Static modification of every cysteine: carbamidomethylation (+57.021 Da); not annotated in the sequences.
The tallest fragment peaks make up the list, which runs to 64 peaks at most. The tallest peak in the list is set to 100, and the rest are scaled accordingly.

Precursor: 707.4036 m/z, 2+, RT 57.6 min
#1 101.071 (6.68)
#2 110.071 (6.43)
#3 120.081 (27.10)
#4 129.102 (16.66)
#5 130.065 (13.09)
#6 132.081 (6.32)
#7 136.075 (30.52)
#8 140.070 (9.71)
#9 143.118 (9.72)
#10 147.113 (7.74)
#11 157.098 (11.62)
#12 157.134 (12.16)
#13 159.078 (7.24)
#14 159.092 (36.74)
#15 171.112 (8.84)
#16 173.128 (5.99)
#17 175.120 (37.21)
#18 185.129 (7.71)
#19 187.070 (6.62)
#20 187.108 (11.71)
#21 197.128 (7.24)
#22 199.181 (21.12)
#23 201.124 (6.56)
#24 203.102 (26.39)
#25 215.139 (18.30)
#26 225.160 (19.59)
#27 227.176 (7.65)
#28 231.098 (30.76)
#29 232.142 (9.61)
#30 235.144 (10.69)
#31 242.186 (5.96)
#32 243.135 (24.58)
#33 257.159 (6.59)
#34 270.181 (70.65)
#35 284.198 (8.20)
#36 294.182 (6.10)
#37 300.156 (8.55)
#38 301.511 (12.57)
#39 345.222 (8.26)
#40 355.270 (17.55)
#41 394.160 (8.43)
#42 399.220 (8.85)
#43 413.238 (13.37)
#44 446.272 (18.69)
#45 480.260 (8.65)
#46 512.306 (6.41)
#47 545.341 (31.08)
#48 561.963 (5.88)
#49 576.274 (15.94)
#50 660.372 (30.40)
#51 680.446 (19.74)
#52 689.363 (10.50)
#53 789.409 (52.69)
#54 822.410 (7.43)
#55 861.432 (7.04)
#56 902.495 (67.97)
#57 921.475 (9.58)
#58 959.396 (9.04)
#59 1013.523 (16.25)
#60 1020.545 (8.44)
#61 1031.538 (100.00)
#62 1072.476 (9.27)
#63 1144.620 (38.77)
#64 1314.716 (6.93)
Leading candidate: VGLIELEDVTAVR 0.98
PTMs: none
Monoisotopic mass: 1412.7875 Da
Error: +3.6 ppm
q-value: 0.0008
Stretches of unproven order: A11-V12
Peak assignments:
#1 101.071 (6.68) = ?
#2 110.071 (6.43) = ?
#3 120.081 (27.10) = ?
#4 129.102 (16.66) = a2
#5 130.065 (13.09) = ?
#6 132.081 (6.32) = ?
#7 136.075 (30.52) = ?
#8 140.070 (9.71) = ?
#9 143.118 (9.72) = int GL-CO
#10 147.113 (7.74) = ?
#11 157.098 (11.62) = b2
#12 157.134 (12.16) = ?
#13 159.078 (7.24) = ?
#14 159.092 (36.74) = ?
#15 171.112 (8.84) = int GL
#16 173.128 (5.99) = int VT-CO
#17 175.120 (37.21) = y1
#18 185.129 (7.71) = ?
#19 187.070 (6.62) = ?
#20 187.108 (11.71) = ?
#21 197.128 (7.24) = ?
#22 199.181 (21.12) = int LI-CO
#23 201.124 (6.56) = int VT
#24 203.102 (26.39) = ?
#25 215.139 (18.30) = int IE-CO
#26 225.160 (19.59) = ?
#27 227.176 (7.65) = int LI
#28 231.098 (30.76) = ?
#29 232.142 (9.61) = ?
#30 235.144 (10.69) = ?
#31 242.186 (5.96) = a3
#32 243.135 (24.58) = int IE
#33 257.159 (6.59) = y2-NH3
#34 270.181 (70.65) = b3
#35 284.198 (8.20) = int GLI
#36 294.182 (6.10) = ?
#37 300.156 (8.55) = ?
#38 301.511 (12.57) = ?
#39 345.222 (8.26) = y3
#40 355.270 (17.55) = ?
#41 394.160 (8.43) = ?
#42 399.220 (8.85) = ?
#43 413.238 (13.37) = int GLIE
#44 446.272 (18.69) = y4
#45 480.260 (8.65) = ?
#46 512.306 (6.41) = b5
#47 545.341 (31.08) = y5
#48 561.963 (5.88) = ?
#49 576.274 (15.94) = ?
#50 660.372 (30.40) = y6
#51 680.446 (19.74) = ?
#52 689.363 (10.50) = ?
#53 789.409 (52.69) = y7
#54 822.410 (7.43) = ?
#55 861.432 (7.04) = ?
#56 902.495 (67.97) = y8
#57 921.475 (9.58) = ?
#58 959.396 (9.04) = ?
#59 1013.523 (16.25) = y9-H2O
#60 1020.545 (8.44) = ?
#61 1031.538 (100.00) = y9
#62 1072.476 (9.27) = ?
#63 1144.620 (38.77) = y10
#64 1314.716 (6.93) = y12

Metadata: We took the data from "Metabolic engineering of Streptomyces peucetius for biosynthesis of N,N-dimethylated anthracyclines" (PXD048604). Organism of origin: Streptomyces peucetius subsp. caesius. Proteolysis was carried out with trypsin. The instrument was Q Exactive HF, and the fragmentation method was HCD.